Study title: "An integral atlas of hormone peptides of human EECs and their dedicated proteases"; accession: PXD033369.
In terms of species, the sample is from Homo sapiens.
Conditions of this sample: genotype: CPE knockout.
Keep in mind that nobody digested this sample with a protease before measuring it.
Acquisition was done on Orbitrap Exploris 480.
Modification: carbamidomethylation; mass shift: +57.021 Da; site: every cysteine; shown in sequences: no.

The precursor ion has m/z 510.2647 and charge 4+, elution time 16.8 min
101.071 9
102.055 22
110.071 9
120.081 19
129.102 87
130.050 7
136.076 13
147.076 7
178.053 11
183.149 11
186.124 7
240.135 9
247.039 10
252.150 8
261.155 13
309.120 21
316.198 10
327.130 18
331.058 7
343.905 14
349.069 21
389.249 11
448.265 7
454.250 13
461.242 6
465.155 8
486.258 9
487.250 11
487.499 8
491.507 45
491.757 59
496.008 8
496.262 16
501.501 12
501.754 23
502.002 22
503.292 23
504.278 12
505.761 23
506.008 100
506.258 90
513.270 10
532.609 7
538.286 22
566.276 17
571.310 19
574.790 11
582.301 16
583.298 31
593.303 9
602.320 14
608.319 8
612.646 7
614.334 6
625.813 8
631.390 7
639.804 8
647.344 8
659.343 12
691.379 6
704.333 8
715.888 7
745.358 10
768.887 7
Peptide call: (-17.03)-QSQVRYKEEFEKNKGKG, almost certain, 99%
Mods: cyclisation to pyroglutamate on the N-terminus | Chemical formula: C89H140N26O29 | Precursor mass error: +0.9 ppm | Intensity explained: 55% | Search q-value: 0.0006 | Protein match: LIM and SH3 domain protein 1 (LASP1, Q14847)
Peak identities: 261.155 (y3), 389.249 (y4), 503.292 (y5), 252.150 (y5^2), 631.390 (y6), 316.198 (y6^2), 454.250 (y8^2), 583.298 (y10^2), 647.344 (y11^2), 486.258 (y12^3), 538.286 (y13^3), 571.310 (y14^3), 327.130 (b3), 582.301 (b5), 745.358 (b6), 501.754 (b8^2), 566.276 (b9^2), 639.804 (b10^2), 704.333 (b11^2), 593.303 (b14^3), 186.124 (y2-H2O), 574.790 (y10-NH3^2), 309.120 (b3-H2O), 505.761 (parent-H2O^4), 506.008 (parent-NH3^4), 448.265 (internal RYK), 101.071 (immonium Q), 102.055 (immonium E), 120.081 (immonium F), 136.076 (immonium Y), 506.258 (parent-NH3^4 M+1)